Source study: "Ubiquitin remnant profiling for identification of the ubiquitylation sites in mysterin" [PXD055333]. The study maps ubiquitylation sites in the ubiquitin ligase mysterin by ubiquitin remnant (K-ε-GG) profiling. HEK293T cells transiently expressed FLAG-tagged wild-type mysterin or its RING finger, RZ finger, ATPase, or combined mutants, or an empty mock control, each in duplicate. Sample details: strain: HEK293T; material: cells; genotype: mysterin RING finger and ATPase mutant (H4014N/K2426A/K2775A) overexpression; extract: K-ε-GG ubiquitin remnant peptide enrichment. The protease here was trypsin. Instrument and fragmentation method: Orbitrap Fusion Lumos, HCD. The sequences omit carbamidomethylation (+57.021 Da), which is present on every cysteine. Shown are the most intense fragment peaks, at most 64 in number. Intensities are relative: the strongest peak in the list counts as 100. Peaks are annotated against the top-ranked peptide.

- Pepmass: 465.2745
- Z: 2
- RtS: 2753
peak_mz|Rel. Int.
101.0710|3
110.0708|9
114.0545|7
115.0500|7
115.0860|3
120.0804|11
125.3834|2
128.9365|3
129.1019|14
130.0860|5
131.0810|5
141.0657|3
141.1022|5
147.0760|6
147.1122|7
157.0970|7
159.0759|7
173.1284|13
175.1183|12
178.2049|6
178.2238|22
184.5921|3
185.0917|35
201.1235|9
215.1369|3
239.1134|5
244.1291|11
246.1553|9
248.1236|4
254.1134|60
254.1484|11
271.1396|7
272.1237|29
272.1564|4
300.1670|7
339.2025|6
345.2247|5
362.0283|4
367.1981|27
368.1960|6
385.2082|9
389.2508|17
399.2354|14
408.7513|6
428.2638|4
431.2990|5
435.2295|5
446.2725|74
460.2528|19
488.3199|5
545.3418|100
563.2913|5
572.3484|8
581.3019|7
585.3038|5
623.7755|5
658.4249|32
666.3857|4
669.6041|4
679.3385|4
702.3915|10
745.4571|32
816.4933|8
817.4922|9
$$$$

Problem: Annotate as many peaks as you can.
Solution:
114.0545: b1
129.1019: y1-18
130.0860: y1-17
131.0810: int AS-28
141.0657: int AS-18
147.1122: y1
157.0970: a2
159.0759: int AS
173.1284: int SL-28
185.0917: b2
201.1235: int SL
244.1291: a3
254.1134: b3-18
272.1237: b3
300.1670: int GK(gg)
367.1981: b4-18
385.2082: b4
389.2508: y2
399.2354: int VGK(gg)
408.7513: y7^2
428.2638: y3-18
446.2725: y3
545.3418: y4
658.4249: y5
745.4571: y6
816.4933: y7
817.4922: y7 M+1

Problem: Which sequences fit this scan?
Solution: (ac)-AASLVGK(gg)K
Conf.: 98%

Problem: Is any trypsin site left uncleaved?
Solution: There are none.